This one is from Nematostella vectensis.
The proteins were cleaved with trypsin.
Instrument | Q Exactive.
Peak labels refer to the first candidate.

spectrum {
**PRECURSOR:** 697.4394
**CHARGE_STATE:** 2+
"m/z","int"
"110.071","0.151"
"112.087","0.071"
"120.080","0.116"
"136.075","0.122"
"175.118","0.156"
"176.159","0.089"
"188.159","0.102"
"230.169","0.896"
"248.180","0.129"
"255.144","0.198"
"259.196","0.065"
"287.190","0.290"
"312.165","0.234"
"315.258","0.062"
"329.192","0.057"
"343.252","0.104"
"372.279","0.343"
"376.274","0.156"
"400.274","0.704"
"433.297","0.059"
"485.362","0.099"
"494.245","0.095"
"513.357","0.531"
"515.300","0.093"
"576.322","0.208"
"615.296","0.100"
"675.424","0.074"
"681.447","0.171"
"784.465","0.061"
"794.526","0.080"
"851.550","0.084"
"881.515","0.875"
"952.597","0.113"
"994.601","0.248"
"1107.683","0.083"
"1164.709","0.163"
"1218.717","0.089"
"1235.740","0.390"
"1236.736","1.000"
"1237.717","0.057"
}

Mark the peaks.
tag ion = 230.169; y(9) = 881.515; b(2) = 400.274; b(3) = 513.357; a(2) = 372.279; b(1) = 287.190; y(10) = 994.601; y(3)-NH3 = 312.165; y(2)-NH3 = 255.144; b(5) = 681.447; y(1) = 175.118; b(8) = 952.597; a(3) = 485.362; b(7) = 851.550; y(11) = 1107.683; b(6) = 794.526; imm R-NH3 = 112.087; a(1) = 259.196; y(8) = 784.465; y(3) = 329.192

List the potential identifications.
[+229.1629]-GIIPALGTLGPR (99%)

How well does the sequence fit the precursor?
Using the theoretical m/z of 697.4401, one obtains an error of -1.0 ppm.

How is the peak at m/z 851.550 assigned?
mz=851.550; ion=b(7); description=the first 7 residues (GIIPALG), charge 1+

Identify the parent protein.
RRM domain-containing protein (NEMVEDRAFT_v1g233029, A7SCX6), residues 212 to 223.

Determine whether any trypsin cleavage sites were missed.
No, none.